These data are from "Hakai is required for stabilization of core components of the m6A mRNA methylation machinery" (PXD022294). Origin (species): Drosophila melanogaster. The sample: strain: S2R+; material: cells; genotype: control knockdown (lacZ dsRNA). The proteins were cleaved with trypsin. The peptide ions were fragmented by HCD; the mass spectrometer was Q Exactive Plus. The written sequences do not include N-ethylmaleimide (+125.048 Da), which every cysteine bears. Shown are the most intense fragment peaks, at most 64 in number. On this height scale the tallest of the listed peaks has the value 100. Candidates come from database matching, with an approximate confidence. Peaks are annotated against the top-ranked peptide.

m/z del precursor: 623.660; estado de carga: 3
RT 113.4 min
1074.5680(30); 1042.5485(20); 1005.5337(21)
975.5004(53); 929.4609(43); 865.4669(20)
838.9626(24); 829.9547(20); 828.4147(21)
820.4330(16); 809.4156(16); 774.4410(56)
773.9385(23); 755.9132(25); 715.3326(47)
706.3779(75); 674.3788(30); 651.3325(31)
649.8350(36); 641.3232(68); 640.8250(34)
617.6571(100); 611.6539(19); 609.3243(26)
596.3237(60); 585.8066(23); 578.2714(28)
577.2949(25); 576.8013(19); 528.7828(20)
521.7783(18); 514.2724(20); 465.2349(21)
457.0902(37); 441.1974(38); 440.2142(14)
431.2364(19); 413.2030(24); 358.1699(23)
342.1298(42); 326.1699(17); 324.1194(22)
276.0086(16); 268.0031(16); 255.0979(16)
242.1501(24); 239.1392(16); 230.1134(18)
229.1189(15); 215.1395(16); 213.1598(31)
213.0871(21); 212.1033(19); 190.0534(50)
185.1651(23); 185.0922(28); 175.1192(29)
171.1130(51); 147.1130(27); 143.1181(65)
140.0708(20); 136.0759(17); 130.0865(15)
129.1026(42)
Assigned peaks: y1 (175.1192); y4 (431.2364); y5 (578.2714); y6 (715.3326); y6(2+) (358.1699); y7 (828.4147); y8 (929.4609); y8(2+) (465.2349); y9 (1042.5485); y9(2+) (521.7783); y10(2+) (585.8066); y11(2+) (649.8350); y12(2+) (706.3779); y13(2+) (755.9132); y14(2+) (820.4330); b2 (230.1134); y5-64 (514.2724); y6-64 (651.3325); y6-64(2+) (326.1699); y8-64 (865.4669); y10-18(2+) (576.8013); y10-17(2+) (577.2949); y11-18(2+) (640.8250); y11-17(2+) (641.3232); y12-64(2+) (674.3788); b2-18 (212.1033); b2-17 (213.0871); b3-17 (342.1298); b4-18 (440.2142); b4-17 (441.1974); b7-18 (809.4156); parent-18(3+) (617.6571); internal VL-28 (185.1651); internal VL (213.1598); internal LT (215.1395); internal EV (229.1189); internal LQ (242.1501)
Peptide call: QTEVLQQLTIHM(ox)ANAR (very strong)
Monoisotopic mass: 1867.9574 Da | Bonds covered: 12 of 15 | Protein: Dynein heavy chain, cytoplasmic (Dhc64C, P37276) | Observed mass: 1867.958 Da | Order not shown by the fragments: Q1-T2, A13-A15